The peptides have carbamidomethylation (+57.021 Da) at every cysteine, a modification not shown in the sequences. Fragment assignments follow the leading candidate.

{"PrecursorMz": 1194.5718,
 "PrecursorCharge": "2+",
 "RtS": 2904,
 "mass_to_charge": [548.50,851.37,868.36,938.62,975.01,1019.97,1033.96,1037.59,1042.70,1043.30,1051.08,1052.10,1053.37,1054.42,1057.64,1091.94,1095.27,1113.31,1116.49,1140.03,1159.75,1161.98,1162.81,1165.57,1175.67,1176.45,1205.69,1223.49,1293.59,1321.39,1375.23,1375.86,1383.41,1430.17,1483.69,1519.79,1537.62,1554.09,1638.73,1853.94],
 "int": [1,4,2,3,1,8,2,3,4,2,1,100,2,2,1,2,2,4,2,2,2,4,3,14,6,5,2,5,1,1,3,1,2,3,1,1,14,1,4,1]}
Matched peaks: 868.36 [y10], 1165.57 [y13 +PSL], 1537.62 [y16 +PFQ], 1638.73 [y17 +T], 1052.10 [y21^2], 1223.49 [b10]
Best candidate: VWPGM(+15.99)YTPFQPSLSGGGGSGYVK
Assignment confidence: very likely
Mass error: +1.4 ppm; Bond coverage: 5 of 22; Protein match: galacturonan 1,4-alpha-galacturonidase (BN1708_007441, A0A0G4MTP7)

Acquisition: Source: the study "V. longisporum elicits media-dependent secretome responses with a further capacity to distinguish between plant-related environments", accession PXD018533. Sample source (organism): Verticillium longisporum. Protease: trypsin. Data were collected with CID fragmentation on LTQ Orbitrap Velos. Fragment m/z values are accurate only to about 0.5.